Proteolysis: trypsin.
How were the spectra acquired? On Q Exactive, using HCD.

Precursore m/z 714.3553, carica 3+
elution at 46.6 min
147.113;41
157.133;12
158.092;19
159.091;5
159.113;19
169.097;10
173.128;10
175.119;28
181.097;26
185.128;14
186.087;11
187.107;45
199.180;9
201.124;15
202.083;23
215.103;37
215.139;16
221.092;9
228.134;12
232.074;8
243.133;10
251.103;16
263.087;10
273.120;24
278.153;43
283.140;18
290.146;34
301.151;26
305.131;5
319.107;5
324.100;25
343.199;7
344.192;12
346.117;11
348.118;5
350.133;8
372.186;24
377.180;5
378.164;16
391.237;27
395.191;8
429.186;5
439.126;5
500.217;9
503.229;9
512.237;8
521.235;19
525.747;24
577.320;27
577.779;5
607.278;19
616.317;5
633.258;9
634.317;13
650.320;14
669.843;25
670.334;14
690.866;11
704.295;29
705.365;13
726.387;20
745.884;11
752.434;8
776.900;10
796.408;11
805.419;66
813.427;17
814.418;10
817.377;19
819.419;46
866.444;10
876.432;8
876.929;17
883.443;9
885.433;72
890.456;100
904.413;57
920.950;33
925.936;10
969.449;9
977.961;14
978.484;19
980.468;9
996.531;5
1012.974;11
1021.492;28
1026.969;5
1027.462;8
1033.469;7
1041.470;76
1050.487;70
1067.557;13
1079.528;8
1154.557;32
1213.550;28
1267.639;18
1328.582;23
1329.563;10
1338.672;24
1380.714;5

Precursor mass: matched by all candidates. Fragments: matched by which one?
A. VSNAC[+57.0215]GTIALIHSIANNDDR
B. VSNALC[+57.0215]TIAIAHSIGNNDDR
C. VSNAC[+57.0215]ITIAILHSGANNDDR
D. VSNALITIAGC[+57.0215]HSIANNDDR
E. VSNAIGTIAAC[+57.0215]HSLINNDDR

A fits best. Compare the matched b and y ions: 24 for A, 14 for B, 14 for C, 16 for D and 10 for E.

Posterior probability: 0.99
Ions assigned: int(IA-CO) at 157.133 | y1-NH3 at 158.092 | a2 at 159.113 | b2-H2O at 169.097 | int(SI-CO) at 173.128 | y1 at 175.119 | int(IA) at 185.128 | int(NA) at 186.087 | b2 at 187.107 | int(SI) at 201.124 | int(SN) at 202.083 | int(TI) at 215.139 | int(AC[+57.0215]) at 232.074 | y4-H2O²⁺ at 251.103 | y2-NH3 at 273.120 | b3-H2O at 283.140 | y2 at 290.146 | b3 at 301.151 | int(C[+57.0215]GT) at 319.107 | int(GTIA) at 343.199 | a4 at 344.192 | int(NAC[+57.0215]) at 346.117 | b4 at 372.186 | y9-H2O²⁺ at 512.237 | y9²⁺ at 521.235 | y10²⁺ at 577.779 | y5 at 633.258 | y11²⁺ at 634.317 | y12²⁺ at 669.843 | y6 at 704.295 | y13²⁺ at 726.387 | b15-H2O²⁺ at 745.884 | y14²⁺ at 776.900 | y15-H2O²⁺ at 796.408 | y15²⁺ at 805.419 | y7 at 817.377 | y16-H2O²⁺ at 876.432 | y16-NH3²⁺ at 876.929 | y16²⁺ at 885.433 | y8 at 904.413 | y17²⁺ at 920.950 | y18-NH3²⁺ at 969.449 | y18²⁺ at 977.961 | y19-NH3²⁺ at 1012.974 | y19²⁺ at 1021.492 | y9 at 1041.470 | y10 at 1154.557 | y11 at 1267.639 | y12 at 1338.672
Likely co-fragmented peptide: VDYC[+57.0215]ANQWLMK [z=2] - y1 at 147.113 | b2 at 215.103 | y2 at 278.153 | b3 at 378.164 | y3 at 391.237 | y4 at 577.320 | y6 at 819.419 | y7 at 890.456 | y8 at 1050.487 | y9 at 1213.550 | y10 at 1328.582